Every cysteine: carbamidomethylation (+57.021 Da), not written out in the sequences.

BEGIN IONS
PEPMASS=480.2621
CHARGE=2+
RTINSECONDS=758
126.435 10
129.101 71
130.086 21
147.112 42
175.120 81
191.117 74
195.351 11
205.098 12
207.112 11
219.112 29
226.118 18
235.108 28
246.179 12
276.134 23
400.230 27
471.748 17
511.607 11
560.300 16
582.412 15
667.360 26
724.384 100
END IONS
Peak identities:
175.120 → y1
191.117 → a2
205.098 → internal-FG
219.112 → b2
226.118 → internal-PQ
276.134 → b3
400.230 → y3
471.748 → precursor-NH3²⁺
560.300 → b6
667.360 → y6-NH3
724.384 → y7-NH3
Potential peptides:
1) AFGAGRPQR	fairly confident
Modifications: none | Chemical formula: C41H66N16O11 | Intensity explained: 64% | Cleavages seen: 4 of 8 | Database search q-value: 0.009 | Protein match: Small ribosomal subunit protein uS5 (rps2, P27685) | Taxon: Dictyostelium discoideum | Precursor neutral mass: 958.510 Da

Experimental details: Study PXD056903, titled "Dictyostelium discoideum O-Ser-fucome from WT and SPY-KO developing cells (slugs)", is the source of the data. Organism: Dictyostelium discoideum. O-fucosylated proteins of Dictyostelium discoideum slugs were captured by immunoprecipitation with anti-O-Ser-fucose antibodies. Wild-type AX3 was compared with a spy knockout lacking the O-fucosyltransferase, using three biological replicates with three technical replicates each. Sample conditions: strain: AX3; genotype: wild type; treatment: immunoprecipitation with anti-O-Ser-fucose antibody; extract: anti-FOS immunoprecipitate. Protein cleavage by trypsin. Instrument = Q Exactive Plus; fragmentation = HCD.